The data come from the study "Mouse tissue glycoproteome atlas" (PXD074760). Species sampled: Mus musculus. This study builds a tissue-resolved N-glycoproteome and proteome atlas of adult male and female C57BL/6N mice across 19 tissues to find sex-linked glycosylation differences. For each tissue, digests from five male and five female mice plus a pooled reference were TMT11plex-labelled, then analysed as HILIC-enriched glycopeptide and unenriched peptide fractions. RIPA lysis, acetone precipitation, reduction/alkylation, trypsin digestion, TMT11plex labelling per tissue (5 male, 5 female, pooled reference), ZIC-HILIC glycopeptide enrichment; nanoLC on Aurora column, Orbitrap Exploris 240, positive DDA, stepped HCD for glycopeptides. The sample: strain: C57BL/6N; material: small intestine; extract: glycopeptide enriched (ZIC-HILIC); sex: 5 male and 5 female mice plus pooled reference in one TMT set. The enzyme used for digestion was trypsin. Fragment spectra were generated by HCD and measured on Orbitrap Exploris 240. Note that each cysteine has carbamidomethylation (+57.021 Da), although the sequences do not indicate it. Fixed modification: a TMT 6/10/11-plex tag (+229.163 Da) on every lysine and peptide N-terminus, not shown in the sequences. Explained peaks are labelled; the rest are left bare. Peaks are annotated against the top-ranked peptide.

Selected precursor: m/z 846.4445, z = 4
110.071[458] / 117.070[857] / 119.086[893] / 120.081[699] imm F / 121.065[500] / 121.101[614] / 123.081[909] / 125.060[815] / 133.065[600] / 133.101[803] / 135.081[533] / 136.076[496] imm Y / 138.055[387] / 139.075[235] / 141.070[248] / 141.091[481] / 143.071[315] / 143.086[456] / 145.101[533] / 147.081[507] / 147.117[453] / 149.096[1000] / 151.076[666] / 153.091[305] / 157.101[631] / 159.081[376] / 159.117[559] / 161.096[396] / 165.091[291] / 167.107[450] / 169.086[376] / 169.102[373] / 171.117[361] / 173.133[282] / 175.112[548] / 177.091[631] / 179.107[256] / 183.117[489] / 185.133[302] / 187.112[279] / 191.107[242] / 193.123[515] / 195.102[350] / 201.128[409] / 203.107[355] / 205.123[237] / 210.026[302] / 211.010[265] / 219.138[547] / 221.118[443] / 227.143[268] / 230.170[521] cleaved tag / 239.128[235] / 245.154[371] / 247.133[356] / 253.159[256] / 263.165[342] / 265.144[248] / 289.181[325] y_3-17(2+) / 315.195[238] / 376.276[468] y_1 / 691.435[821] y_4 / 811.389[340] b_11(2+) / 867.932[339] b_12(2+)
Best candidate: RFDFMGTCTYLLVGSCGQNAALPAFK
Estimated probability: 60%
Lower-ranked matches: another sequence or form (40%)
Precursor neutral mass: 3381.749 Da